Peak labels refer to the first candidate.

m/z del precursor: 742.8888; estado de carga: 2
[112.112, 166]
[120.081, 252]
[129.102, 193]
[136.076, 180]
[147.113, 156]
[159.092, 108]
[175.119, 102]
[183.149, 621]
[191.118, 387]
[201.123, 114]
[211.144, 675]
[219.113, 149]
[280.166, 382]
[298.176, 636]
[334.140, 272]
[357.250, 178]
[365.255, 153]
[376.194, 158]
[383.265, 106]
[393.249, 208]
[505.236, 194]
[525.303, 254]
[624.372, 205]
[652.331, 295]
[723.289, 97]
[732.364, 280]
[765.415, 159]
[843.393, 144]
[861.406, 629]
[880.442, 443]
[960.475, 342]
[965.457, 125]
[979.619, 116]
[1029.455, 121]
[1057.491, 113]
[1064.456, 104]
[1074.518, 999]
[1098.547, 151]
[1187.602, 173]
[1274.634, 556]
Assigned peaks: 175.119 (y1), 376.194 (y3), 505.236 (y4), 732.364 (y6), 861.406 (y7), 960.475 (y8), 1074.518 (y9), 1187.602 (y10), 1274.634 (y11), 211.144 (b2), 298.176 (b3), 525.303 (b5), 624.372 (b6), 843.393 (y7-18), 1057.491 (y9-17), 280.166 (b3-18), 393.249 (b4-18), 112.112 (a1), 183.149 (a2), 201.123 (int(SI))
Likeliest peptide: [Delta:H(2)C(2)]-LASINVENIESNR - 85%
Modified residues: an acetaldehyde adduct on the N-terminus
Calculated mass: 1483.7631 Da
Mass error: -0.0 ppm
Intensity explained: 65%
Neutral mass: 1483.763 Da

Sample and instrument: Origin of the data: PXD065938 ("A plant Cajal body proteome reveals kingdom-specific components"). In terms of species, the sample is from Nicotiana benthamiana. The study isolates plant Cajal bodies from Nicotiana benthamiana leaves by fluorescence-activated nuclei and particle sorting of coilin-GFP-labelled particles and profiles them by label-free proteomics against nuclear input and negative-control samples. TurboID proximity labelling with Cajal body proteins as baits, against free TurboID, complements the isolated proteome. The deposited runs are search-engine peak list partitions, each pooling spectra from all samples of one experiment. Conditions of this sample: material: leaf; extract: streptavidin-enriched biotinylated proteins; treatment: biotin labelling; method: Q Exactive HF, top7; pooled peak list. The enzyme used for digestion was trypsin. Processing: isotope clusters collapsed and converted to charge 1; other peaks left as measured.